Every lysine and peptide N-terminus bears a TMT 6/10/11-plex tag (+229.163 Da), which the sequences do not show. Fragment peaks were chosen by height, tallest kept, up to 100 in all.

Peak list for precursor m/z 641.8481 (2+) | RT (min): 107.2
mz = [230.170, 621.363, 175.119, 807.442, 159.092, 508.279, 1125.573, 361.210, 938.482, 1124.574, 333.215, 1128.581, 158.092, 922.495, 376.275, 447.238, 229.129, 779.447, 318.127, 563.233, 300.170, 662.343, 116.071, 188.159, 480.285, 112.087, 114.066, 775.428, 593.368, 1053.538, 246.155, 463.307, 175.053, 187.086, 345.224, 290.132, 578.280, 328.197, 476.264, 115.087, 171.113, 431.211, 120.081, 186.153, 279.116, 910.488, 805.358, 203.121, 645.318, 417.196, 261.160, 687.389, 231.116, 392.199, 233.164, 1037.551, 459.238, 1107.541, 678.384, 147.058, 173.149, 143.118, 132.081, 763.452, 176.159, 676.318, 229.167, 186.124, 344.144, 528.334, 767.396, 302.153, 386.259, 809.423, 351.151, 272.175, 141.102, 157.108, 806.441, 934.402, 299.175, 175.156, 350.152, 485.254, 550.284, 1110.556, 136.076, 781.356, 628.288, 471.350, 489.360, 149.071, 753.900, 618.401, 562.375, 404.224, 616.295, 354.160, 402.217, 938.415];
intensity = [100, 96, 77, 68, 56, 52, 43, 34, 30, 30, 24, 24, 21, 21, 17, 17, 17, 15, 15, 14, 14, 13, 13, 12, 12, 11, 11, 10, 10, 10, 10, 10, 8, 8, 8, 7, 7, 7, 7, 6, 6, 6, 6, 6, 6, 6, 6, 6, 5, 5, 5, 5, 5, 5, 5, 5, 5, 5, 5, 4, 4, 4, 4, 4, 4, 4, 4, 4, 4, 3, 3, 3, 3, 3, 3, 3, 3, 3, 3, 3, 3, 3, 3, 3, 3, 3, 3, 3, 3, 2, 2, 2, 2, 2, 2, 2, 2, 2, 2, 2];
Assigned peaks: 175.119 = y1, 246.155 = y2, 345.224 = y3, 476.264 = y4, 662.343 = y5, 775.428 = y6, 922.495 = y7, 361.210 = b1, 508.279 = b2, 621.363 = b3, 807.442 = b4, 938.482 = b5, 1037.551 = b6, 157.108 = y1-H2O, 158.092 = y1-NH3, 229.129 = y2-NH3, 328.197 = y3-NH3, 459.238 = y4-NH3, 645.318 = y5-NH3, 333.215 = a1, 480.285 = a2, 593.368 = a3, 779.447 = a4, 910.488 = a5, 143.118 = int VA-CO, 171.113 = int VA, 203.121 = int MV-CO, 231.116 = int MV, 233.164 = int FL-CO, 261.160 = int FL, 272.175 = int LW-CO, 290.132 = int WM-CO, 300.170 = int LW, 302.153 = int MVA, 318.127 = int WM, 417.196 = int WMV, 431.211 = int LWM, 447.238 = int FLW, 578.280 = int FLWM, 112.087 = immonium R-NH3, 120.081 = immonium F, 159.092 = immonium W, 230.170 = intact tag
Sequence: MFLWMVAR
Est. probability: 99%
Mods: only the fixed ones
Chemical formula: C58[13C]4H96N13[15N]O11S2
Calculated mass: 1281.6929 Da
Intensity explained: 70%
Bonds covered: 7 of 7
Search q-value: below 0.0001
Residues whose order the peaks leave open: none

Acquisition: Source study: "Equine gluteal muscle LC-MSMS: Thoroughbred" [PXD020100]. The sample was obtained from Equus caballus. Experimental condition: strain: Thoroughbred; material: gluteus medius muscle; mixed groups: 5 RER-susceptible and 5 control horses in one TMT11 multiplex. The sample was digested using trypsin. Analysis was carried out on Q Exactive HF.